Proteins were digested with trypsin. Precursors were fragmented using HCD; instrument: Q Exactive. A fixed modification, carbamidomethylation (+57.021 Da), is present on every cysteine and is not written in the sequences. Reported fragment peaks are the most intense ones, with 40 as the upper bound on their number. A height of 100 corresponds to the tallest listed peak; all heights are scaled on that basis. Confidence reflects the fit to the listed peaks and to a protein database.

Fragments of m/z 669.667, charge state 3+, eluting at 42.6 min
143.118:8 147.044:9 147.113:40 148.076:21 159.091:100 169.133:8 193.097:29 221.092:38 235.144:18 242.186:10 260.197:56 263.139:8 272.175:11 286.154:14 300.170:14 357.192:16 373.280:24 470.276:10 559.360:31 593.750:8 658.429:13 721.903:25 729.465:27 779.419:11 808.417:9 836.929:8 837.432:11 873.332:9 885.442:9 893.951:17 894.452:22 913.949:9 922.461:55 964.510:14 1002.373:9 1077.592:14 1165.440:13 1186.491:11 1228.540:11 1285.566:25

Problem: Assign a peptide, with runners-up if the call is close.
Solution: YGNDDERADEIAVWLLK
Probability correct: 0.99

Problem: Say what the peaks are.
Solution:
ion	m/z
y1	147.113
imm W	159.091
a2	193.097
b2	221.092
y2-18	242.186
y2	260.197
int(WL-28)	272.175
int(VW)	286.154
int(WL)	300.170
int(AVW)	357.192
y3	373.280
int(IAVW)	470.276
y4	559.360
y5	658.429
y12^2	721.903
y6	729.465
y13^2	779.419
y14^2	836.929
y14^2+i	837.432
y15-17^2	885.442
y15^2	893.951
y15^2+i	894.452
y16-17^2	913.949
y16^2	922.461
b10	1165.440

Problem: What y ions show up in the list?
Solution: y1, y2, y3, y4, y5, y6, y12, y13, y14, y15 and y16.

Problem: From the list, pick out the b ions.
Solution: b2 and b10.